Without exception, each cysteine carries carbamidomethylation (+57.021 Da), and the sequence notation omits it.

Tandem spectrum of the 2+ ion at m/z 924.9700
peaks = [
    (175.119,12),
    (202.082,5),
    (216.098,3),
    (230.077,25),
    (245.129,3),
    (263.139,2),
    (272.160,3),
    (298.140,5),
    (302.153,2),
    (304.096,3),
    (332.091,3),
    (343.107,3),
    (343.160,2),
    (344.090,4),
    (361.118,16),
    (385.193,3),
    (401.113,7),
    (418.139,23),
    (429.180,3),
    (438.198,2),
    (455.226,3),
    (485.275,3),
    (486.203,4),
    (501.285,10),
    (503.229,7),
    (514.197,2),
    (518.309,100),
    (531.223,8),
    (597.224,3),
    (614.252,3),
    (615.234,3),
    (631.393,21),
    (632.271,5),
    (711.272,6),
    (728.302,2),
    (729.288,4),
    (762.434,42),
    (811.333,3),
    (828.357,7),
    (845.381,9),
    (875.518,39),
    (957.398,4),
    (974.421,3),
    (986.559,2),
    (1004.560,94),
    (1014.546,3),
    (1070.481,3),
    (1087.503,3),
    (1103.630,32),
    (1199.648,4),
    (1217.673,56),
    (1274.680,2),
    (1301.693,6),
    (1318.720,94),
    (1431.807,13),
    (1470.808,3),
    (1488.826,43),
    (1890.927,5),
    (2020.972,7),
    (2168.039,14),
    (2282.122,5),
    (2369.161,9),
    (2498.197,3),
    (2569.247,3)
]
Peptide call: NDMGLTNVEIMIPFVR
Certainty: 99%
Lower-ranked matches: none close
Modified residues: none
Precursor mass error: -1.0 ppm
Bonds covered: 12 of 15
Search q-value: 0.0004
Observed mass: 1847.925 Da
Peak identities: y1 = 175.12, a2 = 202.08, int(TN) = 216.10, b2 = 230.08, int(IM) = 245.13, int(GLT) = 272.16, int(MGL) = 302.15, int(DMG) = 304.10, b3-H2O = 343.11, int(NVE) = 343.16, b3-NH3 = 344.09, b3 = 361.12, b4-NH3 = 401.11, b4 = 418.14, y4-NH3 = 501.29, a5 = 503.23, b5-NH3 = 514.20, y4 = 518.31, b5 = 531.22, y5 = 631.39, b6 = 632.27, b7-H2O = 728.30, b7-NH3 = 729.29, y6 = 762.43, b8-NH3 = 828.36, b8 = 845.38, y7 = 875.52, b9-NH3 = 957.40, b9 = 974.42, y8 = 1004.56, b10-NH3 = 1070.48, b10 = 1087.50, y9 = 1103.63, y10 = 1217.67, y11-NH3 = 1301.69, y11 = 1318.72, y12 = 1431.81, y13-H2O = 1470.81, y13 = 1488.83

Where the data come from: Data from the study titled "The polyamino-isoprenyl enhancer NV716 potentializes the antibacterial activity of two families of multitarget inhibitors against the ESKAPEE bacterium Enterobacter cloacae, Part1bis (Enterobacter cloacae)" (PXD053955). The sample derives from Enterobacter cloacae. Sample details: strain: ATCC 23355; material: cell lysate; extract: streptavidin enrichment of click-labelled proteins. The protease used was trypsin. Acquisition instrument: Q Exactive Plus. The peak lists were processed by MaxQuant, which moves fragments of known charge to their 1+ m/z.